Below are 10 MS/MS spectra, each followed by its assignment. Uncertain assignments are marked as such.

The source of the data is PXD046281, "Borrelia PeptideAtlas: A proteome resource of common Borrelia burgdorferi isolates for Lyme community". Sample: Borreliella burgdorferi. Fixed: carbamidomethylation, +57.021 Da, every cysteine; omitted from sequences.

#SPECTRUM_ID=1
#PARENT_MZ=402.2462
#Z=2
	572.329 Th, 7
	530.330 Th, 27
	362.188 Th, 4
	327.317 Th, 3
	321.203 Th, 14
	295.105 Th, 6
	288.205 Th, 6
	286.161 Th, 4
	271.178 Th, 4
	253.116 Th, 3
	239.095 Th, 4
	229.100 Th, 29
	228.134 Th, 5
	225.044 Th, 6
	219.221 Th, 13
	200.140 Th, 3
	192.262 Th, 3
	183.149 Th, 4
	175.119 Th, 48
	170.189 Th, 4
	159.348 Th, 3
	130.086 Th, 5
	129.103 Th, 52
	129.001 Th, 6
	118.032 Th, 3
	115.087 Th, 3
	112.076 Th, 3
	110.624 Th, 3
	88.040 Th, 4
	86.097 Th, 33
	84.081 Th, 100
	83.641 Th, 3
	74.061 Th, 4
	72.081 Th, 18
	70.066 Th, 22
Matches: no confident match

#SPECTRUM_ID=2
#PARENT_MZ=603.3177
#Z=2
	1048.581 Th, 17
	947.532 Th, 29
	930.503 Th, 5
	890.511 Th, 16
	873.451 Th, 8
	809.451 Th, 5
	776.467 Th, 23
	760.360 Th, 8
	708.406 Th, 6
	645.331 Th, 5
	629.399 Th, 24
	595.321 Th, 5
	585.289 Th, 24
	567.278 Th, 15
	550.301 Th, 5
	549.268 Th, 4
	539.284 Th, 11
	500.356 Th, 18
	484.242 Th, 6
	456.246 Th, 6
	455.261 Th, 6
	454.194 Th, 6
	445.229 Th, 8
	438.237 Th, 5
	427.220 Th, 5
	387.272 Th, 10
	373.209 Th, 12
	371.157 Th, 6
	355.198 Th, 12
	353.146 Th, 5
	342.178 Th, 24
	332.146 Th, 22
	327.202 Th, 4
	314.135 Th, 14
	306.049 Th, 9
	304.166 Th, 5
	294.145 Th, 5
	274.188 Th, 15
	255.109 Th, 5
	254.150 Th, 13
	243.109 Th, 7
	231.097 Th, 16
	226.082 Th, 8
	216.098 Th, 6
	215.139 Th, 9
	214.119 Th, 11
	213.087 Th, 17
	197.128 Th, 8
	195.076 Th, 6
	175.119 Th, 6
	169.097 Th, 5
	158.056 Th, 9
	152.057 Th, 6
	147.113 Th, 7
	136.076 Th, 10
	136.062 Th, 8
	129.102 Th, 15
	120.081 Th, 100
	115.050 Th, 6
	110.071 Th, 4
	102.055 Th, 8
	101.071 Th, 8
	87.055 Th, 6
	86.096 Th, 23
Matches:
- (ac)-NTGNFEIIRV isolated at M+1 (80%)
- (ac)-N(deam)TGNFEIIRV (5%)
Annotated peaks for the first candidate:
y2+	274.188
y3+	387.272
y4+	500.356
y5+	629.399
y6+	776.467
y7+	890.511
y8+	947.532
y9+	1048.581
y8-NH3+	930.503
immonium L/I	86.096
immonium N	87.055
immonium E	102.055
immonium F	120.081

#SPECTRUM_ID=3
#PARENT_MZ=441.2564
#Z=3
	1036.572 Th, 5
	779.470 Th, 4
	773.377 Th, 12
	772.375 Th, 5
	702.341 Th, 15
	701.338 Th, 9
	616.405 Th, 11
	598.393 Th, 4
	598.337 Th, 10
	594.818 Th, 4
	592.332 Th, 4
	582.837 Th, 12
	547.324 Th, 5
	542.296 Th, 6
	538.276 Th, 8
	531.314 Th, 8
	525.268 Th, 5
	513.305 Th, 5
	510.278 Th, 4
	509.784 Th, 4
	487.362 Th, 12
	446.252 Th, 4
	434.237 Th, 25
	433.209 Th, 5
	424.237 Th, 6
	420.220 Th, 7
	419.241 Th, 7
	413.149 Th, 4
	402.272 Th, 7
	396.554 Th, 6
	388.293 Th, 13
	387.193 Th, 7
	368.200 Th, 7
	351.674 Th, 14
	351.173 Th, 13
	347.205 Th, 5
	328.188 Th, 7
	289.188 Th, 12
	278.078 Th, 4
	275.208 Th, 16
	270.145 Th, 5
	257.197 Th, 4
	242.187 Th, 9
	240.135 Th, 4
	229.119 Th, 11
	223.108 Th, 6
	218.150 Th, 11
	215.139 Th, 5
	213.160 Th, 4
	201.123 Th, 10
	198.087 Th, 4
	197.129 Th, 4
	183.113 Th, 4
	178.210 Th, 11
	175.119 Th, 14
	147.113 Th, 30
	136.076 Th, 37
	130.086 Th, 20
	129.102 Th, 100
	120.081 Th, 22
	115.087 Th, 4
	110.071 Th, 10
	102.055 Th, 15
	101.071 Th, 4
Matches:
- (ac)-IKQEYEVLKK isolated at M+2 (90%)
Bonds covered: 8 of 9
Annotated peaks:
y1+	147.113
y2+	275.208
y3+	388.293
y4+	487.362
y5+	616.405
y6+	779.470
y8+	1036.572
y9++	582.837
y1-H2O+	129.102
y1-NH3+	130.086
y2-H2O+	257.197
y5-H2O+	598.393
y8-H2O++	509.784
y8-NH3++	510.278
immonium Q	101.071
immonium E	102.055
immonium Y	136.076

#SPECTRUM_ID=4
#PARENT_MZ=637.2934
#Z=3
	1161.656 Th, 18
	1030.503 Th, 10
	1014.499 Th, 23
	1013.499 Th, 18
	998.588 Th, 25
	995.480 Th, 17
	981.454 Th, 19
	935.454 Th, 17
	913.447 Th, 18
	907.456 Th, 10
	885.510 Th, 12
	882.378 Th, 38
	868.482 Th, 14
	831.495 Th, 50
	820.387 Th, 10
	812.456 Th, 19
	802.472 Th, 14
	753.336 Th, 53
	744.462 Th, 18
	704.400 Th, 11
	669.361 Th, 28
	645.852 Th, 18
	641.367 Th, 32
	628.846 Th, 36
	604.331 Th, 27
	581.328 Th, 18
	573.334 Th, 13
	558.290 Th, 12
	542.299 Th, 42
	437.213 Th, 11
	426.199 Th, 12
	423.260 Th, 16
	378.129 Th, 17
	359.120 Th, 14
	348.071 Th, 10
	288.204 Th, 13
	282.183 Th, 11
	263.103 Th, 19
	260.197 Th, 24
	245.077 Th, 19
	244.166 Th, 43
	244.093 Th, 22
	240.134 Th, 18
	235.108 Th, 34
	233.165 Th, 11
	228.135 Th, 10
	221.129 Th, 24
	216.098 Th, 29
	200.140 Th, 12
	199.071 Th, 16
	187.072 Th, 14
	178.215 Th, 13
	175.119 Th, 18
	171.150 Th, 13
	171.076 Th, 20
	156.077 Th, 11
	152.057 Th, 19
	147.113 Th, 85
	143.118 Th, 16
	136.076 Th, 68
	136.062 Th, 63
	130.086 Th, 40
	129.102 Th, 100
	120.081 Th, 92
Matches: no reliable match

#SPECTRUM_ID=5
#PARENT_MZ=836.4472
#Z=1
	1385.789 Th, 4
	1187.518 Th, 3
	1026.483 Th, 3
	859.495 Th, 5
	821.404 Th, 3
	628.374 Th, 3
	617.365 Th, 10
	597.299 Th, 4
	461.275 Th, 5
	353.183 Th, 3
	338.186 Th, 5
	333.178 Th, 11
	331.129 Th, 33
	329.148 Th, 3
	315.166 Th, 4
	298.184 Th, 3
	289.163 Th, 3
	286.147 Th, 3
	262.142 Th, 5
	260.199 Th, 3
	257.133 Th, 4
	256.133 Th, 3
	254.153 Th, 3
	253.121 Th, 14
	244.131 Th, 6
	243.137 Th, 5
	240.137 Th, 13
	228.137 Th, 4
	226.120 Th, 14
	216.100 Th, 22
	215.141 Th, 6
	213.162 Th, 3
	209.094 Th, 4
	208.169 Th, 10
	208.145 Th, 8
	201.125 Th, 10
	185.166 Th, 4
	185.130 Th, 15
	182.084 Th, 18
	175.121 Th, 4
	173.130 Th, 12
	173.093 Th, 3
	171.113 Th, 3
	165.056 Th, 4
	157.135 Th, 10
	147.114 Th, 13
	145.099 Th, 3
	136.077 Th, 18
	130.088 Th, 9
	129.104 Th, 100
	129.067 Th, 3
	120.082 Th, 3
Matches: unknown

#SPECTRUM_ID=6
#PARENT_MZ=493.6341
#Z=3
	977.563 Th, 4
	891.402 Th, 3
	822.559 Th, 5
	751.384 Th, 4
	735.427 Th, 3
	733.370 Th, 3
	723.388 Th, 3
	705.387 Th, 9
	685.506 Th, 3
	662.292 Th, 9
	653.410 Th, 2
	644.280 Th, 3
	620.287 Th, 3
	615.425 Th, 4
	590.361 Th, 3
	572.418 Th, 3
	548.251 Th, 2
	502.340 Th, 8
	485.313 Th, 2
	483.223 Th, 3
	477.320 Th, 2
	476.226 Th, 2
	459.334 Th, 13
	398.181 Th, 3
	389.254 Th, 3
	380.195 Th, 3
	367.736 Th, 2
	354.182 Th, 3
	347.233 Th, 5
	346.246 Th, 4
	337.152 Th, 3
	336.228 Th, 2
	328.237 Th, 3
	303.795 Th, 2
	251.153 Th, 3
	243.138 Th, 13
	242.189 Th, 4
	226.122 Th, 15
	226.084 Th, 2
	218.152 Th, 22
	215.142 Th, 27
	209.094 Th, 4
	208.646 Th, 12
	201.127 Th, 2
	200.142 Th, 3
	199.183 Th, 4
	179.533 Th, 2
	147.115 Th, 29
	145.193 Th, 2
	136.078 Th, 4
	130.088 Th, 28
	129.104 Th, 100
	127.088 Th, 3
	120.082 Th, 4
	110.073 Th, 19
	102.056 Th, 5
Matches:
- (ac)-IENKEHLILKAK isolated at M+1 (90%)
- (ac)-IEN(deam)KEHLILKAK (10%)
Bonds covered: 7 of 11
Annotated peaks for the first candidate:
y1+	147.115
y2+	218.152
y3+	346.246
y4+	459.334
y5+	572.418
y6+	685.506
y7+	822.559
y1-H2O+	129.104
y1-NH3+	130.088
y2-H2O+	200.142
y2-NH3+	201.127
y3-H2O+	328.237
internal EHL	380.195
internal HLIL	477.320
immonium E	102.056
immonium H	110.073

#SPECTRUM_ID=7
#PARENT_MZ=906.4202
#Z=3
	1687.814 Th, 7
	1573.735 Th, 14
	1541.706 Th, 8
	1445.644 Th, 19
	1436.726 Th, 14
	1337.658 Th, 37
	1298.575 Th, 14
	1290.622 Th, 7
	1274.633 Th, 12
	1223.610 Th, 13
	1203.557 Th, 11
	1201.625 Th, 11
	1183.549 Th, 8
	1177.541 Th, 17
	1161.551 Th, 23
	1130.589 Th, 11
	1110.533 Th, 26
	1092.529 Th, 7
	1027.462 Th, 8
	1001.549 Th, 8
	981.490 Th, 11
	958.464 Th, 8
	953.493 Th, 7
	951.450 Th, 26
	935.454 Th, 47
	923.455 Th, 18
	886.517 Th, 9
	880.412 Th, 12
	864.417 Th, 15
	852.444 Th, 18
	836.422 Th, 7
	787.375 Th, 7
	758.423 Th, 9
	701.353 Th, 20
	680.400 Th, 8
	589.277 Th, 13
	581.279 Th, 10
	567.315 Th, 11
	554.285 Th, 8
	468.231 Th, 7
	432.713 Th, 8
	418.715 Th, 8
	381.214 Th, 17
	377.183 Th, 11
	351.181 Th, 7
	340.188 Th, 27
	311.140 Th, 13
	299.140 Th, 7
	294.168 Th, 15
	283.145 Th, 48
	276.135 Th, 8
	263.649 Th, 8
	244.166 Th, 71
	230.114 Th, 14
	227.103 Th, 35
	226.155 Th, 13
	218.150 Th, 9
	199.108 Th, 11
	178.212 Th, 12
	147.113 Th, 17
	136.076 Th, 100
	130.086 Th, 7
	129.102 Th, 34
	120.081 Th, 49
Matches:
- YFGSNENAFIKFDDDTGDLSVYAK isolated at M+1 (90%)
Bonds covered: 12 of 23
Annotated peaks:
y1+	147.113
y2+	218.150
y3+	381.214
y5+	567.315
y6+	680.400
y8+	852.444
y9+	953.493
y11+	1183.549
y12+	1298.575
y13+	1445.644
y14+	1573.735
y14++	787.375
y22++	1203.557
b2+	311.140
y1-H2O+	129.102
y1-NH3+	130.086
a2+	283.145
immonium F	120.081
immonium Y	136.076

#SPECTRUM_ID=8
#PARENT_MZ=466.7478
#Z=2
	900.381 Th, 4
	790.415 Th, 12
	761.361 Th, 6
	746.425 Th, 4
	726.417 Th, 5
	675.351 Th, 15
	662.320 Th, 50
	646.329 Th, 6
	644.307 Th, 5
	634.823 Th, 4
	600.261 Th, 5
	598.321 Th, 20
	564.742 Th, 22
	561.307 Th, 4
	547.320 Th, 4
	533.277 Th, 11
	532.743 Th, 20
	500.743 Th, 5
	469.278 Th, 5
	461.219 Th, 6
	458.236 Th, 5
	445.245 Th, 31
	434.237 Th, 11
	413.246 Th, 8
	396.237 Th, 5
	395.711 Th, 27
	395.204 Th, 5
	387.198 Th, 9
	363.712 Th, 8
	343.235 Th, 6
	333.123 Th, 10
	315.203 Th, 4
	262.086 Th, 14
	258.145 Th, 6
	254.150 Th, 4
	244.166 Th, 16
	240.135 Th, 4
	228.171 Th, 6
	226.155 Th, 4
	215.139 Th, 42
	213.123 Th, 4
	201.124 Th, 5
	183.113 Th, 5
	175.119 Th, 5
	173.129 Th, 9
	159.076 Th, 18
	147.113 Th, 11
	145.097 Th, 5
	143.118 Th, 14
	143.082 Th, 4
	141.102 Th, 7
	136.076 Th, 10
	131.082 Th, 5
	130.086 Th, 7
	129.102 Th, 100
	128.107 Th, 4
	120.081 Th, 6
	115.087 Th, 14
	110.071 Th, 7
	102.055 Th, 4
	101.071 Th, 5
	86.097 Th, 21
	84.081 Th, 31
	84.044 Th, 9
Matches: unidentified

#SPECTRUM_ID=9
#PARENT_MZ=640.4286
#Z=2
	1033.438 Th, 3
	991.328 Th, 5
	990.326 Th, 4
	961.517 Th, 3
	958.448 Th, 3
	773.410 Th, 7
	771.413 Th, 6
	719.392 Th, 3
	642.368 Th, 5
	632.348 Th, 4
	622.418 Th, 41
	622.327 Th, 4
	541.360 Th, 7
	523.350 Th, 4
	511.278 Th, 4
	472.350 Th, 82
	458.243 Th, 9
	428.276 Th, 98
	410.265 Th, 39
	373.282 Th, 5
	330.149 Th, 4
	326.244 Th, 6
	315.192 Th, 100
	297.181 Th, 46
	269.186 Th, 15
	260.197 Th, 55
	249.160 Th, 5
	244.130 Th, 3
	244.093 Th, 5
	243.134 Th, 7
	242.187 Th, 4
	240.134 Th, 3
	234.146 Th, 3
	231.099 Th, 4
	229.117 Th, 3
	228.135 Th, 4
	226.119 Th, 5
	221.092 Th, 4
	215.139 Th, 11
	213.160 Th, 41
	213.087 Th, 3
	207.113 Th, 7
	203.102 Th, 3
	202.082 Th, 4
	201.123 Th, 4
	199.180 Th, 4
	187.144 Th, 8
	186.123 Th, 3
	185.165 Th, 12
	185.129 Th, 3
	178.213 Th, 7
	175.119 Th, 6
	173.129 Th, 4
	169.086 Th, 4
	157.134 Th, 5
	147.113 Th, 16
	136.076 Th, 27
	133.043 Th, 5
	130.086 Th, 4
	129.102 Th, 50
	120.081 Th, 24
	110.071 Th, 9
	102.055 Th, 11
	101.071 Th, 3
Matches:
- (ac)-IILNSKPVILK (90%)
Bonds covered: 5 of 10
Annotated peaks:
y1+	147.113
y2+	260.197
y3+	373.282
y4+	472.350
b2+	269.186
y1-H2O+	129.102
y1-NH3+	130.086
y2-H2O+	242.187

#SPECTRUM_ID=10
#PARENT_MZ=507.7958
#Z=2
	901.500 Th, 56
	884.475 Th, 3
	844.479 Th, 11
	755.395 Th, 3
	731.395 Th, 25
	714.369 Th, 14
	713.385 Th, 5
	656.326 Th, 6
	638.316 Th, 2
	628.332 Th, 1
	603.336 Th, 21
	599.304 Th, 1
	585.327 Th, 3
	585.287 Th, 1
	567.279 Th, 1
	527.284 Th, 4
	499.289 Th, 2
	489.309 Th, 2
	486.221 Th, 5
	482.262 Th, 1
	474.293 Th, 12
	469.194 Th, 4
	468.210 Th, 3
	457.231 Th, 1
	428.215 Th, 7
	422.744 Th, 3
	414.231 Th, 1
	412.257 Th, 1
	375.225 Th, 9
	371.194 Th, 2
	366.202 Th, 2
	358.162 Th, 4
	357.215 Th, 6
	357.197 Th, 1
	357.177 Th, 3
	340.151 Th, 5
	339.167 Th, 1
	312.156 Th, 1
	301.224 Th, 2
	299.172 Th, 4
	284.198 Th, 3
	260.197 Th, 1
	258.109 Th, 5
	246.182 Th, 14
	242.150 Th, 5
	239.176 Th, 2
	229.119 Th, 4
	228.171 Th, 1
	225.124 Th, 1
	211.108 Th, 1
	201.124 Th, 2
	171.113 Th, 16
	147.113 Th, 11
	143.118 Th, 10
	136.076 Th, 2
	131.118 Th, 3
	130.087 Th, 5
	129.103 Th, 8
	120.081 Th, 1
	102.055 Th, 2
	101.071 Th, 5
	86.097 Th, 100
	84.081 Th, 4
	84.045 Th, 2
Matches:
- (ac)-KGAIDLLN(deam)K (99%)
Bonds covered: 6 of 8
Annotated peaks:
y1+	147.113
y3+	375.225
y5+	603.336
y8+	844.479
y8++	422.744
b1+	171.113
b3+	299.172
b4+	412.257
b5+	527.284
y1-H2O+	129.103
y1-NH3+	130.087
y3-H2O+	357.215
y5-H2O+	585.327
y8-NH3++	414.231
b2-NH3+	211.108
a1+	143.118
a5+	499.289
internal ID-CO	201.124
internal ID	229.119
internal GAI	242.150
internal GAID	357.177
internal DLLN(deam)	457.231
immonium K-NH3	84.081
immonium L/I	86.097